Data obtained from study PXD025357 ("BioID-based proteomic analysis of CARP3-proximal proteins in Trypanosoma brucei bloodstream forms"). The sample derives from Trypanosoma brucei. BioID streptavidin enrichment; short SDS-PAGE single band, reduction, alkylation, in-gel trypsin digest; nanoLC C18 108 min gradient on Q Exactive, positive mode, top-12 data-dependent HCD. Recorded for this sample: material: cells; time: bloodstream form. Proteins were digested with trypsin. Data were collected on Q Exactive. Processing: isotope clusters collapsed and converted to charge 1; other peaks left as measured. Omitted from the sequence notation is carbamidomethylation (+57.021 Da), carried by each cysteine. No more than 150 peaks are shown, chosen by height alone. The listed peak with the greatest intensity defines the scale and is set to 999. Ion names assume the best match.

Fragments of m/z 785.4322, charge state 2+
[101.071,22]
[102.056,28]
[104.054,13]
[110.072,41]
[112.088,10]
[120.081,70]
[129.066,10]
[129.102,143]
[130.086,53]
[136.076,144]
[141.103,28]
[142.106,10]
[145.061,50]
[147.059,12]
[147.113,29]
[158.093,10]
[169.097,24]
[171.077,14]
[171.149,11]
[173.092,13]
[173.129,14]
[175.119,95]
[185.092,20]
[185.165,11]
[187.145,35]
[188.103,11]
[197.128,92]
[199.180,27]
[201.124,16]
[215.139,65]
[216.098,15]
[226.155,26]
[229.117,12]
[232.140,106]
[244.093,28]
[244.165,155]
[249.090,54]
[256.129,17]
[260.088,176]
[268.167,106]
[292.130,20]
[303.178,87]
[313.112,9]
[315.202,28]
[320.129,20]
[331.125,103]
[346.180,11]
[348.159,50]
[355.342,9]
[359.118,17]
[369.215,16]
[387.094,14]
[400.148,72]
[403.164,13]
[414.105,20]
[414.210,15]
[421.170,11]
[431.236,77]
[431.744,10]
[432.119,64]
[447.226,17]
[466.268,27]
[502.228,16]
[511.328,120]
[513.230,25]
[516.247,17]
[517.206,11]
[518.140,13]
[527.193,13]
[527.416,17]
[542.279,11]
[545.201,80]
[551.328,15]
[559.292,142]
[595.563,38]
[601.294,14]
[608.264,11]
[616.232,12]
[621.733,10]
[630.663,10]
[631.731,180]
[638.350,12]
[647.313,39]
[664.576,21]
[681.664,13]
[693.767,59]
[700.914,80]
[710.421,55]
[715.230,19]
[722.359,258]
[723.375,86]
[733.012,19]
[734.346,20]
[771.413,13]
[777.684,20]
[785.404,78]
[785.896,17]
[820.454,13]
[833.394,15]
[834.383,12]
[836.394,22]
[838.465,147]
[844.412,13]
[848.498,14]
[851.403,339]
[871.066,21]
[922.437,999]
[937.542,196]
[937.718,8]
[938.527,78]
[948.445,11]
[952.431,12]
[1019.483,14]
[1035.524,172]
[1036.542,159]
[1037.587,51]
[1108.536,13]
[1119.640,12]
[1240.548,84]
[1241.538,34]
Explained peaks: 147.11: y1; 244.17: y2; 315.20: y3; 511.33: y5; 838.47: y8; 937.54: y9; 215.14: b2; 129.10: y1-18; 130.09: y1-17; 226.16: y2-18; 820.45: y8-18; 1119.64: y11-64; 197.13: b2-18; 268.17: b3-18; 369.22: b4-18; 516.25: b5-18; 187.15: a2; 102.06: E immonium; 104.05: M immonium
Possible identities:
1. LTATM[Oxidation]VVEPTPVAPK (99%)
Molecular formula: C70H120N16O22S
Theoretical neutral mass: 1568.8484 Da
Bond coverage: 7 of 14
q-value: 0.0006
From protein: Cilia- and flagella-associated protein 36 (Tb10.70.1130, Q38B23)
Position in protein: 246-260
Measured neutral mass: 1568.850 Da
Residues whose order the peaks leave open: L1-T2, A3-V6, E8-T10, P11-V12